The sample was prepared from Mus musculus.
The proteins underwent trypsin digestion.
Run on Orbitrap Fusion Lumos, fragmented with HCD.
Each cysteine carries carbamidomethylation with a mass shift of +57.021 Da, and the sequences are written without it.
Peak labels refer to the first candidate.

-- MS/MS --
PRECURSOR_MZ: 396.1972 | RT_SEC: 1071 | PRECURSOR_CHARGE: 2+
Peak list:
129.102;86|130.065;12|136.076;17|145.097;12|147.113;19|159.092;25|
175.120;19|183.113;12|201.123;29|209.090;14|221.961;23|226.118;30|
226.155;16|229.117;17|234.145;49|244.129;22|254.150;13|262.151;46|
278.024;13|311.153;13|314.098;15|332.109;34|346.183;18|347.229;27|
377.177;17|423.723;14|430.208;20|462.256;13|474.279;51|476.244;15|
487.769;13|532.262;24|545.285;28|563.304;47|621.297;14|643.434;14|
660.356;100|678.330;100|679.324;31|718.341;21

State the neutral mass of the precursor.
Result 790.380 Da; calc: (m/z − 1.00728) × 2.

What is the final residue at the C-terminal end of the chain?
Arginine, i.e. R.

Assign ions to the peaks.
175.120	y1 +R
262.151	y2 +S
377.177	y3 +D
476.244	y4 +V
678.330	y6 +TT

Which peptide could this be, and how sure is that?
(+42.01)-ATTVDSR, probability 99%

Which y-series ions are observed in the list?
y1, y2, y3, y4 and y6.

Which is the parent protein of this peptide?
V-type proton ATPase subunit B, kidney isoform (Atp6v1b1, Q91YH6), residues 2 to 8.

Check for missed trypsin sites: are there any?
Missed sites: 0.